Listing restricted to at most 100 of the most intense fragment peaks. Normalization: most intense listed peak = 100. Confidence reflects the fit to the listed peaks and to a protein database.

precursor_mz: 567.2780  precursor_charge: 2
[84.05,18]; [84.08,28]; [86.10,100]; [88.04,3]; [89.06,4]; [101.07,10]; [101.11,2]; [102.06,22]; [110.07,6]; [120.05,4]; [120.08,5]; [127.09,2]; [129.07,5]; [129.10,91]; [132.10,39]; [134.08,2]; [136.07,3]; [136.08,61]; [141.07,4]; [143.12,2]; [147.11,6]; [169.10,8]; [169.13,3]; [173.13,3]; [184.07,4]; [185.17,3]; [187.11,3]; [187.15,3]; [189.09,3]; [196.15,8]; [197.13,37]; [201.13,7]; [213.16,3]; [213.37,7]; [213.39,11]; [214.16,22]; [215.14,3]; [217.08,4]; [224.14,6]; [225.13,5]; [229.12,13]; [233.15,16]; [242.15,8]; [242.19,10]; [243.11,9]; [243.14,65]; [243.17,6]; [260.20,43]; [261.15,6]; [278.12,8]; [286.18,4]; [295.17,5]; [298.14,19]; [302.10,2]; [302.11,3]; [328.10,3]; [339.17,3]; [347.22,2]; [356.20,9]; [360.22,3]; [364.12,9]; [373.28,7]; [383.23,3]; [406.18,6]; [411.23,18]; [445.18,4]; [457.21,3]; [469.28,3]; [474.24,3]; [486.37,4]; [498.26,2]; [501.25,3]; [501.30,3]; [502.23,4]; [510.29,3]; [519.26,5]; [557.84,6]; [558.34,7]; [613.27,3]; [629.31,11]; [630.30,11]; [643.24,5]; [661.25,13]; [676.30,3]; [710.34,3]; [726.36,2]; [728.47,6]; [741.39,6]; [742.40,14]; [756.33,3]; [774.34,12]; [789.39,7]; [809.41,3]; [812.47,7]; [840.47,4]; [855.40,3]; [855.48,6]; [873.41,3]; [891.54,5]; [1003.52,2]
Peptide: SEM(+15.99)PAEIVEL
Est. probability: 0.99
Mass error: +8.2 ppm
Matched intensity: 35%
Backbone bonds with an ion: 6 of 9
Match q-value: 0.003
Protein: Transcriptional repressor protein YY1 (YY1, P25490)
Neutral mass: 1132.541 Da
Order taken from the database: S1-E2, P4-E6
Matched peaks:
| m/z | ion |
|---|---|
| 84.05 | imm(E-H2O) |
| 86.10 | imm(L/I) |
| 102.06 | imm(E) |
| 132.10 | y1 |
| 189.09 | a2 |
| 217.08 | b2 |
| 243.14 | y2-H2O |
| 261.15 | y2 |
| 298.14 | int. PAE |
| 360.22 | y3 |
| 364.12 | b3 |
| 411.23 | int. PAEI |
| 445.18 | int. EM(+15.99)PA |
| 510.29 | int. PAEIV |
| 643.24 | b6-H2O |
| 661.25 | b6 |
| 710.34 | b7-CH4SO |
| 756.33 | b7-H2O |
| 774.34 | b7 |
| 809.41 | b8-CH4SO |
| 855.40 | b8-H2O |
| 873.41 | b8 |

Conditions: Species sampled: Homo sapiens. Sample details: strain: HAP1; material: cultured cells; extract: HLA class I immunopeptides (W6/32 immunoprecipitation). The spectra come from peptides that were not subjected to protease digestion. Fragmentation: HCD; instrument: Q Exactive HF.